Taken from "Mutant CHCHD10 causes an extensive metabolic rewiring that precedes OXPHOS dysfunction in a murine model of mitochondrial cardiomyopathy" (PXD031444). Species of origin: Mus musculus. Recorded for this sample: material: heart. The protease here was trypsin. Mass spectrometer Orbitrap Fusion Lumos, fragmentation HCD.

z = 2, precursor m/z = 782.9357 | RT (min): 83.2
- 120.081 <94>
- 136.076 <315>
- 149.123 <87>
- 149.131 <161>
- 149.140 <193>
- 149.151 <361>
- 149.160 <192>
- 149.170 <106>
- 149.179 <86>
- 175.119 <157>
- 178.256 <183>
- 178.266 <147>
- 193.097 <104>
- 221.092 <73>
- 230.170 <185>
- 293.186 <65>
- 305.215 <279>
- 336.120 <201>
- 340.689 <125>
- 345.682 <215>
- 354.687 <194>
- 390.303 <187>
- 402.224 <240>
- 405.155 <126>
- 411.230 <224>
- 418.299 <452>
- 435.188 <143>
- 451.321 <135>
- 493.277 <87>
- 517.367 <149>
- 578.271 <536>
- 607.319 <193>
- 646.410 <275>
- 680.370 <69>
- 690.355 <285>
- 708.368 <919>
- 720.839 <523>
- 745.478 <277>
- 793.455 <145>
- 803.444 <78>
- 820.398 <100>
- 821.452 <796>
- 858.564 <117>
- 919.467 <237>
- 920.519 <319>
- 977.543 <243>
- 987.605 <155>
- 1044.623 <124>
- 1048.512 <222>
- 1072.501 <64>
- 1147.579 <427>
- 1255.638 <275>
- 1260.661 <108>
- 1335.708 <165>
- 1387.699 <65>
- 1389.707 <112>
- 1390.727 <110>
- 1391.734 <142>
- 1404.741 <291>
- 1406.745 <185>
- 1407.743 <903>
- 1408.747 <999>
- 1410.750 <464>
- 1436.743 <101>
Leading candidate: [+304.2071]-LVEVLEGVC[+57.0215]SR
Match confidence: 90%
Mods: a TMTpro tag on the N-terminus and carbamidomethylation on C9
Chemical formula: C61[13C]7H118N16[15N]2O21S
Precursor mass error: -3.0 ppm
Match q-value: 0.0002
Protein match: Protein disulfide isomerase Creld1 (Creld1, Q91XD7)
Location: 90-100
Taxon: Mus musculus
Observed mass: 1563.857 Da
Order not shown by the fragments: V8-S10
Annotation:
- 120.081 <94> <unassigned>
- 136.076 <315> <unassigned>
- 149.123 <87> <unassigned>
- 149.131 <161> <unassigned>
- 149.140 <193> <unassigned>
- 149.151 <361> <unassigned>
- 149.160 <192> <unassigned>
- 149.170 <106> <unassigned>
- 149.179 <86> <unassigned>
- 175.119 <157> <y1+>
- 178.256 <183> <unassigned>
- 178.266 <147> <unassigned>
- 193.097 <104> <unassigned>
- 221.092 <73> <unassigned>
- 230.170 <185> <unassigned>
- 293.186 <65> <unassigned>
- 305.215 <279> <intact tag>
- 336.120 <201> <unassigned>
- 340.689 <125> <unassigned>
- 345.682 <215> <unassigned>
- 354.687 <194> <unassigned>
- 390.303 <187> <a1+>
- 402.224 <240> <unassigned>
- 405.155 <126> <y3-NH3+>
- 411.230 <224> <unassigned>
- 418.299 <452> <b1+>
- 435.188 <143> <unassigned>
- 451.321 <135> <unassigned>
- 493.277 <87> <unassigned>
- 517.367 <149> <b2+>
- 578.271 <536> <y5+>
- 607.319 <193> <unassigned>
- 646.410 <275> <b3+>
- 680.370 <69> <unassigned>
- 690.355 <285> <unassigned>
- 708.368 <919> <unassigned>
- 720.839 <523> <unassigned>
- 745.478 <277> <b4+>
- 793.455 <145> <unassigned>
- 803.444 <78> <unassigned>
- 820.398 <100> <y7+>
- 821.452 <796> <unassigned>
- 858.564 <117> <b5+>
- 919.467 <237> <y8+>
- 920.519 <319> <unassigned>
- 977.543 <243> <unassigned>
- 987.605 <155> <b6+>
- 1044.623 <124> <b7+>
- 1048.512 <222> <y9+>
- 1072.501 <64> <unassigned>
- 1147.579 <427> <y10+>
- 1255.638 <275> <unassigned>
- 1260.661 <108> <unassigned>
- 1335.708 <165> <unassigned>
- 1387.699 <65> <unassigned>
- 1389.707 <112> <unassigned>
- 1390.727 <110> <unassigned>
- 1391.734 <142> <unassigned>
- 1404.741 <291> <unassigned>
- 1406.745 <185> <unassigned>
- 1407.743 <903> <unassigned>
- 1408.747 <999> <unassigned>
- 1410.750 <464> <unassigned>
- 1436.743 <101> <unassigned>